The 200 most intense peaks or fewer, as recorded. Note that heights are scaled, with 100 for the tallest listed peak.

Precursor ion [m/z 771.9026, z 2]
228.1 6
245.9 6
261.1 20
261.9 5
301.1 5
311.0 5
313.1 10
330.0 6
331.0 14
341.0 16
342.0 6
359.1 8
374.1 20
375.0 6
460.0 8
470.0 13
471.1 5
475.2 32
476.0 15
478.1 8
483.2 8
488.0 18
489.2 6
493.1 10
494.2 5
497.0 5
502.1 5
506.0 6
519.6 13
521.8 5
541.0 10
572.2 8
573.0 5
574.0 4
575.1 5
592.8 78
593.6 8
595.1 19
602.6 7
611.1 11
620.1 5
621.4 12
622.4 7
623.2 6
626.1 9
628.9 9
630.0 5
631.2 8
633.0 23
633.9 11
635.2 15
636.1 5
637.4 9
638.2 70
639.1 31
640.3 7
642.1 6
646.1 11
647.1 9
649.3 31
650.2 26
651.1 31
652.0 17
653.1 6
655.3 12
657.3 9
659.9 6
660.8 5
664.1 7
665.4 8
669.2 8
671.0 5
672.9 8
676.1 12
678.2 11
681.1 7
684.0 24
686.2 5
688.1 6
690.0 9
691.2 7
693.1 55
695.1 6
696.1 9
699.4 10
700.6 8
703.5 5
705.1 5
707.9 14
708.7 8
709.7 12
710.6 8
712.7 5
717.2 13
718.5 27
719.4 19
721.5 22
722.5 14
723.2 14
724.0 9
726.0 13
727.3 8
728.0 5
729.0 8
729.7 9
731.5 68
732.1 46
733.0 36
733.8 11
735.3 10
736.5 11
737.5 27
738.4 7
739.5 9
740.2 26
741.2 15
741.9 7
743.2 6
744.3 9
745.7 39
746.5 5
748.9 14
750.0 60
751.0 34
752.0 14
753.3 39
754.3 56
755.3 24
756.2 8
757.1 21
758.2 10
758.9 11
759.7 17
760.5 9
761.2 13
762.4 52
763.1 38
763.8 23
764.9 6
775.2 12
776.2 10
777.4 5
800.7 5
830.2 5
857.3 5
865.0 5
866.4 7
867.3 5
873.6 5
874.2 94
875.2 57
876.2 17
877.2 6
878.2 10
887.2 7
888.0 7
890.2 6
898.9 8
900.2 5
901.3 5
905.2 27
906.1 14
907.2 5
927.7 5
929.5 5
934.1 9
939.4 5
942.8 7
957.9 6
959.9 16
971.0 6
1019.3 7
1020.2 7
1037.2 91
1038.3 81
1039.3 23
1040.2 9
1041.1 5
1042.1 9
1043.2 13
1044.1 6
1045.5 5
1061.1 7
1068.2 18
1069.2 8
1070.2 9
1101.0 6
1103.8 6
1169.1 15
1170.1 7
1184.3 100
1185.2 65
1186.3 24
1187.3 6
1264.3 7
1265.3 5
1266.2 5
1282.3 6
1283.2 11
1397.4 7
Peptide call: TGSIFYVHYTLGGK
Chance of being right: 99%
Molecular formula: C73H107N17O20; Calculated monoisotopic mass: 1541.7878 Da; Precursor mass error: +1.8 ppm; Share of listed intensity explained: 34%; Backbone bonds with an ion: 10 of 13; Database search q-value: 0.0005; Observed mass: 1541.791 Da
Annotation:
ion	m/z
y10	1184.3
y8	874.2
y9	1037.2
y10++	592.8
y6	638.2
y10 13C	1185.2
y8 13C	875.2
y12++	693.1
precursor-H2O++	763.1
y5	475.2
y11++	649.3
b6-H2O	651.1
y6 13C	639.1
b8	905.2
y3	261.1
y4	374.1
b9	1068.2
b5-H2O	488.0
b6-H2O 13C	652.0
b4-H2O	341.0
a4	331.0
b8 13C	906.1
y7	775.2
b4	359.1
b9 13C	1069.2
b6	669.2
a5	478.1
b8-H2O	887.2
y9-H2O	1019.3
y4 13C	375.0
b11	1282.3
b5-H2O 13C	489.2
b5	506.0
b3	245.9
y6-H2O	620.1
y8-NH3	857.3

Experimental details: Digestion: trypsin. Fragmented using CID. Fragment tolerance: 0.5 m/z.